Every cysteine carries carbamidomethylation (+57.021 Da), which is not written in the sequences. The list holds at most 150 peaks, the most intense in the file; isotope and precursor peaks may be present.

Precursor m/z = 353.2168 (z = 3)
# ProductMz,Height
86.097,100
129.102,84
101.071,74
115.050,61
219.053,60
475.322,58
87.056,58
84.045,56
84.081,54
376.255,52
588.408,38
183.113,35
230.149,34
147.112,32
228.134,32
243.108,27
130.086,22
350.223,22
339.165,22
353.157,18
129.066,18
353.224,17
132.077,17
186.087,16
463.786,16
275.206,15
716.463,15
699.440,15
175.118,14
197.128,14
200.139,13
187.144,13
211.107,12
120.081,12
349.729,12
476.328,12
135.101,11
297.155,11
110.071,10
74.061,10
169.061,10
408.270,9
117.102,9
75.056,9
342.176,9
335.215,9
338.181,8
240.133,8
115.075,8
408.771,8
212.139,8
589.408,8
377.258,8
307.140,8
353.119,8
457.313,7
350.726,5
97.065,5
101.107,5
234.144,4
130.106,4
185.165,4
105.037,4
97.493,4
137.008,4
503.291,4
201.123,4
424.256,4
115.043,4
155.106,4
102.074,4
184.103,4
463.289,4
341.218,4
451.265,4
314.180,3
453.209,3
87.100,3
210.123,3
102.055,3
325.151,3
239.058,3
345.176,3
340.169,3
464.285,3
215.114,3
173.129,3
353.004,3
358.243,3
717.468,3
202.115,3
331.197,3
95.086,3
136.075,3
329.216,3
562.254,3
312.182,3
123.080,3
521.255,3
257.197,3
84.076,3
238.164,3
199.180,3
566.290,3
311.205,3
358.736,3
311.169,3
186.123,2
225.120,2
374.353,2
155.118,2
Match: GGQVQIVTKK
Match confidence: secure, 99%
Modifications: none; Chemical formula: C46H84N14O14; Calculated monoisotopic mass: 1056.6291 Da; Precursor error: -0.5 ppm; Intensity explained: 72%; Measured neutral mass: 1056.629 Da
Annotated peaks:
ion	m/z
y1	147.112
y1++	74.061
y2	275.206
y3	376.255
y4	475.322
y4++	238.164
y5	588.408
y6	716.463
y6++	358.736
y7++	408.270
b2	115.050
b3	243.108
b4	342.176
y1-H2O	129.102
y1-NH3	130.086
y2-H2O	257.197
y3-H2O	358.243
y4-H2O	457.313
y6-NH3	699.440
y6-H2O++	349.729
y6-NH3++	350.223
y8-H2O++	463.289
y8-NH3++	463.786
b4-NH3	325.151
b5-NH3	453.209
b6-NH3	566.290
a2	87.056
a3	215.114
a4	314.180
int. VT-CO	173.129
int. VT-H2O	183.113
int. GQ	186.087
int. QV-CO	200.139
int. VT	201.123
int. TK-H2O	212.139
int. QV	228.134
int. TK	230.149
int. VTK-H2O	311.205
int. VTK	329.216
int. VQI	341.218
Imm-Q-NH3	84.045
Imm-K-NH3	84.081
Imm-L/I	86.097
Imm-Q	101.071
Imm-K	101.107
Imm-L/I M+1	87.100
Imm-Q M+1	102.074
y1-H2O M+1	130.106
y6-NH3++ M+1	350.726
y3 M+1	377.258
y7++ M+1	408.771
y8-NH3++ M+1	464.285
y4 M+1	476.328
y5 M+1	589.408
y6 M+1	717.468

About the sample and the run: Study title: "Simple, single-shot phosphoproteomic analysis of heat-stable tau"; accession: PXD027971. The study's record names Macaca mulatta and Rattus norvegicus. The peptides come from proteins digested with trypsin. Analysis was carried out on Q Exactive.